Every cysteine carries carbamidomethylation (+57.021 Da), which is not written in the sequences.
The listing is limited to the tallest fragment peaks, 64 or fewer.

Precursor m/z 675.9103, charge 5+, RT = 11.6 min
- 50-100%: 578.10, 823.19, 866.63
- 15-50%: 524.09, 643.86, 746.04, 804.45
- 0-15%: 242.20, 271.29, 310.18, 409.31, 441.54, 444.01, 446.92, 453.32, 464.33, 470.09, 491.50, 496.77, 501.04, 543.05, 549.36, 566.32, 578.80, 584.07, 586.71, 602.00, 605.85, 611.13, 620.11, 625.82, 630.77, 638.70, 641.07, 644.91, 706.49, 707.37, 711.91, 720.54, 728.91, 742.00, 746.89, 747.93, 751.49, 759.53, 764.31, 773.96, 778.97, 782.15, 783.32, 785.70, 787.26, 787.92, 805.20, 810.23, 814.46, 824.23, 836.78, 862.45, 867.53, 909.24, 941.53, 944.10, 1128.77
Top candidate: DSPEPGAGLGIGDMAFEGDM(+15.99)GAAGGDGELGSPLRR
Est. probability: 55%
Neutral mass: 3374.515 Da
Peak identities: 464.33 -> y8^2+, 866.63 -> y18^2+, 578.10 -> y18^3+, 823.19 -> b17^2+

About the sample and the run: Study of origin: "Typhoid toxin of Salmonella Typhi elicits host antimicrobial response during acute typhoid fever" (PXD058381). Source species: Homo sapiens. Plasma proteomics of human participants challenged with wild-type toxigenic or toxin-negative Salmonella Typhi, compared with uninfected baseline samples. The study asks which host proteins are released in response to typhoid toxin during bacteraemia. Conditions of this sample: material: blood plasma, immunodepleted of 14 abundant proteins. The proteins underwent trypsin digestion. Peptides were fragmented with CID and the spectra were recorded on LTQ Orbitrap Elite. The fragment scans are low resolution (about ±0.5 m/z).